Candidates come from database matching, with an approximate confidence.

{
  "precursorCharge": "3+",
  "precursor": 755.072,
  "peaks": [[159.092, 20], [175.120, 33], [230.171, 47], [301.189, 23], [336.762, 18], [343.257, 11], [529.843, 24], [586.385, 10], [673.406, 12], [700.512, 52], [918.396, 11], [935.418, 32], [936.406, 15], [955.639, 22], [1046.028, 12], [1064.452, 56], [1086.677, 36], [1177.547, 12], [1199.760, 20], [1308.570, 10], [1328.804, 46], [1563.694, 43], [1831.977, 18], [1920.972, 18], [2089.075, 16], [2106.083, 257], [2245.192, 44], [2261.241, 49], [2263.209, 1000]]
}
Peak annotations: 175.120 = y1 +R | 935.418 = y7 | 1064.452 = y8 +E | 1177.547 = y9 +I | 1308.570 = y10 +M | 1563.694 = y13 +PGT | 1920.972 = y14 +K[+229.1629] | 343.257 = b1 +[+229.1629]-L | 700.512 = b2 +K[+229.1629] | 955.639 = b5 +PGT | 1086.677 = b6 +M | 1199.760 = b7 +I | 1328.804 = b8 +E | 1831.977 = b12 | 2089.075 = b14 +WA | 918.396 = y7-NH3 | 2263.209 = precursor | 159.092 = imm(W) | 230.171 = tag ion
First choice: [+229.1629]-LK[+229.1629]PGTMIEW[+31.9898]GNNWAR
Assignment confidence: 0.65
Close rivals: [+229.1629]-LK[+229.1629]PGTMIEWGNNW[+31.9898]AR (confidence 0.20)
The peaks do not settle the modification site.
Source protein: Protein NipSnap homolog 1 (Nipsnap1, O55125)

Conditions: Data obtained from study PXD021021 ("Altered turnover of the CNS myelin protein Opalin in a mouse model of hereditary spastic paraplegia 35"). Derived from Mus musculus. Experimental condition: material: brain myelin; mixed conditions: wild type and FA2H knockout at 6, 13 and 17 months. Enzyme: trypsin. Source instrument: LTQ Orbitrap Velos. Multiply charged fragments may be listed at their singly charged m/z, since the data were charge-deconvoluted.